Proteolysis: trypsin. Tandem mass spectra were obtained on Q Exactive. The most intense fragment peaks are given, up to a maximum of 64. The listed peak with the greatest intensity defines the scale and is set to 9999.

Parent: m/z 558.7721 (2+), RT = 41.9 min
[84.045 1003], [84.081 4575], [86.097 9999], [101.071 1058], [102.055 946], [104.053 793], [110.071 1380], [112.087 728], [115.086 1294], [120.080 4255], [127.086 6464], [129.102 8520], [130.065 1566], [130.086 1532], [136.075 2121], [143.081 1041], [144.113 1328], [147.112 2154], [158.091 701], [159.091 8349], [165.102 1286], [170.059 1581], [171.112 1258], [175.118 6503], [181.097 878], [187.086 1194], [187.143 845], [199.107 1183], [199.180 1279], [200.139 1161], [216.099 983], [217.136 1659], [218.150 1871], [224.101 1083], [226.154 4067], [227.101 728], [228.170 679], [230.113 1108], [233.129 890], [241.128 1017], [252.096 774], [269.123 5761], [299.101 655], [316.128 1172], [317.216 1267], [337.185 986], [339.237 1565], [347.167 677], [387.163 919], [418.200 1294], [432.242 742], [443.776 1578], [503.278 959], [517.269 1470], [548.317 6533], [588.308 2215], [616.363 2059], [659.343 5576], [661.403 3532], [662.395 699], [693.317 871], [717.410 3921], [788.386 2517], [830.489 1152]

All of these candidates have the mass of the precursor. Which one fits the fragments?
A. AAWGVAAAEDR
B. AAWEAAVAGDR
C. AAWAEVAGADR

Answer: B
For the b and y ions, the match counts are 3 for A, 8 for B and 5 for C.

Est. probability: 0.99
Explained peaks: immonium E-H2O at 84.045, immonium E at 102.055, immonium R-NH3 at 112.087, a2 at 115.086, b2 at 143.081, y1-NH3 at 158.091, immonium W at 159.091, y1 at 175.118, y3 at 347.167, internal-AWE at 387.163, y4 at 418.200, y5 at 517.269, y6 at 588.308, y7 at 659.343, y8 at 788.386